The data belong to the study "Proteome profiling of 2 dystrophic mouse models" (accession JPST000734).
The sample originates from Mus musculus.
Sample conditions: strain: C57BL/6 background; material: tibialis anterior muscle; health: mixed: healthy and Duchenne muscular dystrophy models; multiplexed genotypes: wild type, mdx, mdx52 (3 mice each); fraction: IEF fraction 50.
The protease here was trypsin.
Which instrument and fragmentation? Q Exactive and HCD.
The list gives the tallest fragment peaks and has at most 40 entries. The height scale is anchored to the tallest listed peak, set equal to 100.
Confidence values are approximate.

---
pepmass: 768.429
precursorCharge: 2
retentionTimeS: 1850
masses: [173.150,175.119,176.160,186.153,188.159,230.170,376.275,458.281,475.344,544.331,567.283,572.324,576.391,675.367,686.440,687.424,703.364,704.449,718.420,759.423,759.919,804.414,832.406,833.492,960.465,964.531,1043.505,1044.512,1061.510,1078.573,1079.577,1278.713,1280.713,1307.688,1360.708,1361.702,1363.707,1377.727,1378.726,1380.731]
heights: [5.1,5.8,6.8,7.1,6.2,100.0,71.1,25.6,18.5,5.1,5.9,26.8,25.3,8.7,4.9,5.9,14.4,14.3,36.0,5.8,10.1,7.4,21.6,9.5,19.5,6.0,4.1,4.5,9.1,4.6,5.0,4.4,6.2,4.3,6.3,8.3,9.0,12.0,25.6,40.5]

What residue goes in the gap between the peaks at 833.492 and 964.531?
The gap comes to 131.039. The residue that fits is methionine (M), residue mass 131.040.

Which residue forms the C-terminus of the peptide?
K = lysine.

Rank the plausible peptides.
  (+229.16)-K(+100.02)NMEQTVK(+229.16)	fairly confident, 90%

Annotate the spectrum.
whole tag at 230.170, y1 at 376.275, b1 at 458.281, y2 at 475.344, a2 at 544.331, b2 at 572.324, y3 at 576.391, a3 at 675.367, y4-H2O at 686.440, y4-NH3 at 687.424, b3 at 703.364, y4 at 704.449, precursor-H2O++ at 759.423, precursor-NH3++ at 759.919, a4 at 804.414, b4 at 832.406, y5 at 833.492, b5 at 960.465, y6 at 964.531, b6-H2O at 1043.505, b6-H2O isotope at 1044.512, b6 at 1061.510, y7 at 1078.573, y7 isotope at 1079.577